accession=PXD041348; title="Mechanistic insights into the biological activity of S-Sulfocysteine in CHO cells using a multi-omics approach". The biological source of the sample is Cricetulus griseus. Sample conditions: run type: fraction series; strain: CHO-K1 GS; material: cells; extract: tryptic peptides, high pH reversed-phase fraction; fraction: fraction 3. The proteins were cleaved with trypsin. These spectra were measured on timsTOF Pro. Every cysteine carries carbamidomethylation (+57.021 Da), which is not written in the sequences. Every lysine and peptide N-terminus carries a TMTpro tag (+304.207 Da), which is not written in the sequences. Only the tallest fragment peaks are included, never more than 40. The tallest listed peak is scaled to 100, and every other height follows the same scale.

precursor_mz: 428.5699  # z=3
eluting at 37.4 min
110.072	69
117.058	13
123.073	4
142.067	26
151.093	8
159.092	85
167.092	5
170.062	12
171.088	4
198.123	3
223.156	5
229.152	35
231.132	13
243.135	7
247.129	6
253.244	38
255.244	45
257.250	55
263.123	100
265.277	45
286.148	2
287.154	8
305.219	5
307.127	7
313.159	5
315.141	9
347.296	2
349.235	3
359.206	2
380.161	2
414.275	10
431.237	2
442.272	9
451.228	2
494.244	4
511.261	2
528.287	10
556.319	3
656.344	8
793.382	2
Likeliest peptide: HWGAPQQR - 98%
Modified residues: only the fixed ones
Elemental formula: C51[13C]7H87N17[15N]2O14
Error: +1.8 ppm
Matched intensity: 29%
Backbone bonds with an ion: 4 of 7
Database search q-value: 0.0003
Species: Cricetulus griseus
Order not fixed by the main ion series: G3-A4, Q6-R8
Annotation:
ion	m/z
y3 +QQR	431.237
y4 +P	528.287
y6 +GA	656.344
b1 +H	442.272
y2-NH3	286.148
y4-NH3	511.261
a1	414.275
imm. H	110.072
imm. W	159.092